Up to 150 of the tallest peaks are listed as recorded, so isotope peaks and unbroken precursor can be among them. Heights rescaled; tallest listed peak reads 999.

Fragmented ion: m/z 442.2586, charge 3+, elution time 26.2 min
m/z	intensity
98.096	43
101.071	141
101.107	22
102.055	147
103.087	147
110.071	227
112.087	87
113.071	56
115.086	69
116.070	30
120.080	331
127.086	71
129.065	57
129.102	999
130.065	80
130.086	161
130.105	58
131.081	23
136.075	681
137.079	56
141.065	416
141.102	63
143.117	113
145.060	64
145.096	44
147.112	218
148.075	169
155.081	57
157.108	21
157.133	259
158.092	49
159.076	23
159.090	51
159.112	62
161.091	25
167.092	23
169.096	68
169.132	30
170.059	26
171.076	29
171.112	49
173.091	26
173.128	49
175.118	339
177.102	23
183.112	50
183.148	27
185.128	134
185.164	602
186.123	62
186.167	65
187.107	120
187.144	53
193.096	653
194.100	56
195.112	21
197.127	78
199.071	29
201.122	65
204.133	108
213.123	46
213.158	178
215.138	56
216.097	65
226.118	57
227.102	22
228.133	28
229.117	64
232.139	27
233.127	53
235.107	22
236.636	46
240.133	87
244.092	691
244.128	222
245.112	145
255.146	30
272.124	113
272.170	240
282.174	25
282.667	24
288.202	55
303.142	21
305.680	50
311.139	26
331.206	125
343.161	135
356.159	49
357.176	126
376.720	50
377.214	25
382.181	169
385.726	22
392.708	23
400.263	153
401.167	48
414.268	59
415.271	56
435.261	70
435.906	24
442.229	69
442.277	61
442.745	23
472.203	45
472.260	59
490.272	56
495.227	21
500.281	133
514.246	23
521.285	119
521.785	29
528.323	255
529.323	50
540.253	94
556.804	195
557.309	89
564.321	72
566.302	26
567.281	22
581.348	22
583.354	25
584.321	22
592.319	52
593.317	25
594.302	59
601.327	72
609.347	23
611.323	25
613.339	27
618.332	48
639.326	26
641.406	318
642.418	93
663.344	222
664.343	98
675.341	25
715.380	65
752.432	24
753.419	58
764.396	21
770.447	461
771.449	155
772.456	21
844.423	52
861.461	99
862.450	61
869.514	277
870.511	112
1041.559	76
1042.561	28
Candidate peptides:
  VLAD[Carbamidomethyl]VEIQKPR, 90%
Modifications: carbamidomethylation on D4; Molecular formula: C58H101N17O18; Calculated monoisotopic mass: 1323.7510 Da; Precursor error: +2.2 ppm; Share of listed intensity explained: 32%; Cleavages seen: 10 of 10; Measured neutral mass: 1323.754 Da; Residues the ladder does not order: none
Peak labels:
185.164: a2
770.447: y6
175.118: y1
641.406: y5
869.514: y7
528.323: y4
272.170: y2
556.804: y9^2+
213.158: b2
771.449: y6 isotope
400.263: y3
102.055: imm. E
101.071: imm. Q
343.161: int. AD[Carbamidomethyl]V
357.176: int. LAD[Carbamidomethyl]
521.285: y8^2+
870.511: y7 isotope
557.309: y9^2+ isotope
112.087: imm. R-NH3
1041.559: y8
435.261: y7^2+
186.167: a2 isotope
753.419: y6-NH3
529.323: y4 isotope
376.720: y6-H2O^2+
158.092: y1-NH3
401.167: int. D[Carbamidomethyl]VE
472.203: int. AD[Carbamidomethyl]VE
255.146: y2-NH3
521.785: y8^2+ isotope
1042.561: y8 isotope
613.339: y10^2+
377.214: y6-NH3^2+
752.432: y6-H2O
514.246: int. D[Carbamidomethyl]VEI
385.726: y6^2+
101.107: imm. K
772.456: y6 2nd isotope
157.108: y1-H2O

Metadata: The sample under study is from Phaeodactylum tricornutum. Experimental condition: material: cells. Digestion: trypsin. What were the spectra measured on? Q Exactive Plus.